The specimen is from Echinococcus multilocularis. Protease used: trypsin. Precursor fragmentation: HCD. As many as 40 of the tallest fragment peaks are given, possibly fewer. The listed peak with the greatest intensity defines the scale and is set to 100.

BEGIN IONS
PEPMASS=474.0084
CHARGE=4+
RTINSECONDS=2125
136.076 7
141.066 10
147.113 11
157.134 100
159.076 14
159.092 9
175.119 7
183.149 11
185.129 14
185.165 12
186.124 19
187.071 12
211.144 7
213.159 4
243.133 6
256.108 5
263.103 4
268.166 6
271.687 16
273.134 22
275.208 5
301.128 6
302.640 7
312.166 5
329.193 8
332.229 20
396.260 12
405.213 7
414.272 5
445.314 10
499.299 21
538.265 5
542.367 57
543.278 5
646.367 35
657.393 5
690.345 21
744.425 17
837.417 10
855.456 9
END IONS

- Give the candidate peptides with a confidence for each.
  - AIGEIKDFFQSDPLGKK: 0.99

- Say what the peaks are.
  y1 147.113, a2 157.134, int GE-28 159.076, int PL-28 183.149, b2 185.129, int GK 186.124, int GE 187.071, int PL 211.144, int EI 243.133, int DF 263.103, int PLG 268.166, y5(2+) 271.687, y2 275.208, y3 332.229, int PLGK 396.260, y4 445.314, int KDFF 538.265, y5 542.367, y6 657.393, y7 744.425, y8-17 855.456

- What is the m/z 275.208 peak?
  The identity of the m/z 275.208 peak is y2: the last 2 residues (KK), charge 1+.

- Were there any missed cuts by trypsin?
  The count is 2, after K6 and K16.

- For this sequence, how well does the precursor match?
  m/z (calc) = 474.0084; error = +0.1 ppm.